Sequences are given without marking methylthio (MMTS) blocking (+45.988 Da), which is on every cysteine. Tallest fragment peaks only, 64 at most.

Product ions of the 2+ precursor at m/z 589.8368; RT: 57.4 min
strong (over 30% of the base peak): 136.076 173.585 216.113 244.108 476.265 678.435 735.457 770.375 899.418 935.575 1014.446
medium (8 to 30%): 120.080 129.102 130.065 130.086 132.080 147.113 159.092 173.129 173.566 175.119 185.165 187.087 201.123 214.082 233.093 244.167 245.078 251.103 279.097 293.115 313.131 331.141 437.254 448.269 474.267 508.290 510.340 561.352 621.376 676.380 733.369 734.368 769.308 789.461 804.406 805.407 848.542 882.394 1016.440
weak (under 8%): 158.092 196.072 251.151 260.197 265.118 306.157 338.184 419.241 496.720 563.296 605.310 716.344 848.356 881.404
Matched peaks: 147.113: y1; 260.197: y2; 510.340: y4; 678.435: y6; 735.457: y7; 848.542: y8; 935.575: y9; 244.108: b2; 331.141: b3; 129.102: y1-H2O; 130.086: y1-NH3; 313.131: b3-H2O; 216.113: a2; 306.157: int(PAH); 419.241: int(PAHL); 159.092: immonium W
First choice: GWSIGPAHLIK
Confidence in the match: 0.99
Close rivals: none found
Chemical formula: C56H87N15O13
Mass error: -1.5 ppm
Bonds covered: 7 of 10
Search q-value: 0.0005
Specificity: one end was not made by the enzyme
Order taken from the database: G1-W2, P6-A7, H8-L9

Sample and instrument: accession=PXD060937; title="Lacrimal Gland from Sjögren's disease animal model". Sample species: Mus musculus. Protease: trypsin. Fragmentation was carried out by HCD, with Orbitrap Fusion ETD as the instrument.